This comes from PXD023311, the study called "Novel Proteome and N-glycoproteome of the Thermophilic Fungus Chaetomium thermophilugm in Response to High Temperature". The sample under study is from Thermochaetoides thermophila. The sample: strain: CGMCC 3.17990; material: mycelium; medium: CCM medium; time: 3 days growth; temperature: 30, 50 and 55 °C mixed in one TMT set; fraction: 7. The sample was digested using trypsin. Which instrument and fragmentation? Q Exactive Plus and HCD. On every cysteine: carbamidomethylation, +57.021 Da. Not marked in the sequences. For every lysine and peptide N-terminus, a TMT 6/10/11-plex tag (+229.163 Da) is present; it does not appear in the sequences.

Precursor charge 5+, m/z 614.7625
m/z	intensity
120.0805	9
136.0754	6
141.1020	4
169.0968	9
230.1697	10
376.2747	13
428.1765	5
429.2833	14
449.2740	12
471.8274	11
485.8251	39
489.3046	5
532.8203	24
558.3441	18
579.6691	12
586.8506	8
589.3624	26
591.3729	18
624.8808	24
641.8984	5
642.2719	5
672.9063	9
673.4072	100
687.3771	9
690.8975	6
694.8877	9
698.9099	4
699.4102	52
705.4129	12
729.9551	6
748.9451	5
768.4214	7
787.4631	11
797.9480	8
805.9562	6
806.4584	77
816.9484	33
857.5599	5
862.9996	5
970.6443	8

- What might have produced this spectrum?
  KGVNLPNTDVDLPALSEKDK (0.99)

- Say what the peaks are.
  141.1020 is int. PA-CO | 169.0968 is int. PA | 230.1697 is intact tag | 376.2747 is y1 | 428.1765 is int. PNTD | 429.2833 is b4++ | 449.2740 is y8+++ | 485.8251 is b5++ | 489.3046 is y4++ | 532.8203 is y5++ | 589.3624 is y6++ | 591.3729 is b7++ | 624.8808 is y7++ | 641.8984 is b8++ | 642.2719 is int. PNTDVD | 673.4072 is y8++ | 690.8975 is b9-NH3++ | 699.4102 is b9++ | 729.9551 is y9++ | 748.9451 is b10++ | 787.4631 is y10++ | 797.9480 is b11-NH3++ | 806.4584 is b11++ | 857.5599 is b4 | 862.9996 is b12++ | 970.6443 is b5